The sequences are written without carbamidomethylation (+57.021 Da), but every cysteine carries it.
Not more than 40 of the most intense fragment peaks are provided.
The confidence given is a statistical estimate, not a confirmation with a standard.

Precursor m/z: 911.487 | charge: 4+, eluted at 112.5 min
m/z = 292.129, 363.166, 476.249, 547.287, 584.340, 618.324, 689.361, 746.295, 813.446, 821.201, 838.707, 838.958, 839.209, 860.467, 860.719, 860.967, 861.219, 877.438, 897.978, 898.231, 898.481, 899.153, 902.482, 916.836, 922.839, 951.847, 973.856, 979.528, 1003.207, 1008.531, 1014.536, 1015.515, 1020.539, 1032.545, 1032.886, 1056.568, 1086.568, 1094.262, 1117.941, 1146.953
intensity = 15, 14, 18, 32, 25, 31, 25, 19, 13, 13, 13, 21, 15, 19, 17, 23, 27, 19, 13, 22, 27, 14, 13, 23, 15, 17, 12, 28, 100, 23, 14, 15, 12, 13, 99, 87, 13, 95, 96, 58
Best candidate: AAISAVAGATDSPGVRDALTTLVKSLQTASTAAAIASW [0.90]
Mods: none; Calculated monoisotopic mass: 3641.9265 Da; Matched intensity: 59%; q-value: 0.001; From protein: EF-hand domain-containing protein (CHLRE_03g197500v5, A0A2K3DYQ5); Position in protein: 75-112; Protein's organism: Chlamydomonas reinhardtii
Labelled peaks:
ion	m/z
y2+	292.129
y3+	363.166
y4+	476.249
y5+	547.287
b7+	584.340
y6+	618.324
y7+	689.361
b10+	813.446
y9+	877.438
b28+++	899.153
b29+++	922.839
b30+++	951.847
y31+++	1020.539
b33+++	1032.886
b34+++	1056.568
b35+++	1094.262
b36+++	1117.941
b37+++	1146.953

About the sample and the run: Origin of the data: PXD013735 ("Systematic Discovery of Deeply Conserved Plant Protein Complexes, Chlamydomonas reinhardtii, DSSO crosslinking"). organism=Chlamydomonas reinhardtii. Recorded for this sample: run type: fraction series; strain: UTEX 90; material: whole-cell native extract; treatment: DSSO crosslinking (0.5 mM, 1 hour); extract: size exclusion chromatography fraction of native extract; fraction: SEC fraction 19. Digestion was done with chymotrypsin. Precursors were fragmented using CID; instrument: Orbitrap Fusion Lumos.